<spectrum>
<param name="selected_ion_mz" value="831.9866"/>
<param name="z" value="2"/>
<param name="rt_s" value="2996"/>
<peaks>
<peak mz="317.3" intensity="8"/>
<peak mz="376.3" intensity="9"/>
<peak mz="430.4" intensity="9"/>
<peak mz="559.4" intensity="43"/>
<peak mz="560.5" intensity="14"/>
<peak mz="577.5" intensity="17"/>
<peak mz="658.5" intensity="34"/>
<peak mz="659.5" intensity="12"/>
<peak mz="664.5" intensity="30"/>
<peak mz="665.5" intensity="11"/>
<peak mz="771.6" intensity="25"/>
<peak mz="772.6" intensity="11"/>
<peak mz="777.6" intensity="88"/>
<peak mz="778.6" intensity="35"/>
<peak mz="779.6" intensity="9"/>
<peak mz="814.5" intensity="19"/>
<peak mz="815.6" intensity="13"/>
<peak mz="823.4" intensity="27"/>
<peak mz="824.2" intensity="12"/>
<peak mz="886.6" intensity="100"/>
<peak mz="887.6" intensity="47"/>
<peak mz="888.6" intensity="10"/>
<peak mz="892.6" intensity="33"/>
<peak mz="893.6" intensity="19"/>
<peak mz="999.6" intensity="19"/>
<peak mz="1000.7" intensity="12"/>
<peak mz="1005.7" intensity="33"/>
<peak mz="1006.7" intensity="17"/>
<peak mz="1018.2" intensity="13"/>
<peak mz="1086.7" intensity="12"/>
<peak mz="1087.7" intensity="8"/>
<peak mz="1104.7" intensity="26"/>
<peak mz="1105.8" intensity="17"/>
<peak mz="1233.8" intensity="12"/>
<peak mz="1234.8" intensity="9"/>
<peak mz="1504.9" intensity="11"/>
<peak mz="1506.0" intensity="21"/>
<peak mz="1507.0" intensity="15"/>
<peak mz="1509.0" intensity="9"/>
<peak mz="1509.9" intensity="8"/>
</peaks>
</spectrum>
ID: (tmt)-SLEVLN(deam)LSSNK(tmt)
Estimated confidence: 99%
Modifications: a TMT 6/10/11-plex tag on the N-terminus, deamidation on N6 and a TMT 6/10/11-plex tag on K11 | Elemental formula: C67[13C]8H129N15[15N]2O24 | Calculated monoisotopic mass: 1661.9605 Da | Error: -1.1 ppm | Intensity explained: 82% | Source protein: Oligodendrocyte-myelin glycoprotein (Omg, Q63912) | Order taken from the database: S9-N10
Fragment matches: b1 = 317.3 | y1 = 376.3 | b2 = 430.4 | b3 = 559.4 | y3 = 577.5 | b4 = 658.5 | b4 13C = 659.5 | y4 = 664.5 | y4 13C = 665.5 | b5 = 771.6 | b5 13C = 772.6 | y5 = 777.6 | y5 13C = 778.6 | p-18^2 = 823.4 | b6 = 886.6 | b6 13C = 887.6 | y6 = 892.6 | y6 13C = 893.6 | b7 = 999.6 | b7 13C = 1000.7 | y7 = 1005.7 | y7 13C = 1006.7 | b8 = 1086.7 | y8 = 1104.7 | y8 13C = 1105.8 | y9 = 1233.8 | y9 13C = 1234.8

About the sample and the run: The sample was taken from Mus musculus. The study asks whether the schizophrenia-associated A391T variant of the manganese transporter SLC39A8 changes protein N-glycosylation in the brain, using homozygous knock-in mice compared with wild type. Cortex N-glycopeptides from several mice were enriched, TMT-labelled, pooled and fractionated by high-pH reversed phase. These runs are fractions of one multiplexed pool. Recorded for this sample: material: cerebral cortex; time: adult; extract: N-glycopeptides (HILIC and multi-lectin enrichment, PNGase F deglycosylated); fraction: 9. Cleaved with trypsin. Instrument: Orbitrap Fusion Lumos; fragmentation: CID. Fragment masses are of low resolution, good to about 0.5 m/z.